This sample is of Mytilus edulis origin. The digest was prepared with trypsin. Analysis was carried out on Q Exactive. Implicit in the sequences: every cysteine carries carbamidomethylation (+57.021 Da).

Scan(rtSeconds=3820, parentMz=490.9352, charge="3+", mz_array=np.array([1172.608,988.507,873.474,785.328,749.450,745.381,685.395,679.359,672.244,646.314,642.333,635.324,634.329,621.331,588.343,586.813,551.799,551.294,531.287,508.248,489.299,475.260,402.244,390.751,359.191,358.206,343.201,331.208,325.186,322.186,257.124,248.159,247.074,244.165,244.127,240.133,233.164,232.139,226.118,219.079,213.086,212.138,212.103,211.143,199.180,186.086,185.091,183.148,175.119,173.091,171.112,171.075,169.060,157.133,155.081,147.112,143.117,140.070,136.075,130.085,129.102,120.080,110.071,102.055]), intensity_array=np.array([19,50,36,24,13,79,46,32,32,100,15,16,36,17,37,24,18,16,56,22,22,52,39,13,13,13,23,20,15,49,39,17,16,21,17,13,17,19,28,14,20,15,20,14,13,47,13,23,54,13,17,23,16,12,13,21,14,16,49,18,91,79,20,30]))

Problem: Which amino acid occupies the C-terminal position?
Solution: Arginine [R].

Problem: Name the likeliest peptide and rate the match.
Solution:
  IGQALDKVDEAVGR, probability 0.99

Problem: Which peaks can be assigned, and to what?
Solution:
175.119: y1+ +R
232.139: y2+ +G
331.208: y3+ +V
402.244: y4+ +A
531.287: y5+ +E
646.314: y6+ +D
745.381: y7+ +V
873.474: y8+ +K
988.507: y9+ +D
551.294: y10++ +L
586.813: y11++ +A
679.359: y13++ +GQ
171.112: b2+ +IG
642.333: y12-NH3++
143.117: a2+
257.124: int(GQA)
102.055: immonium E
551.799: y10++ isotope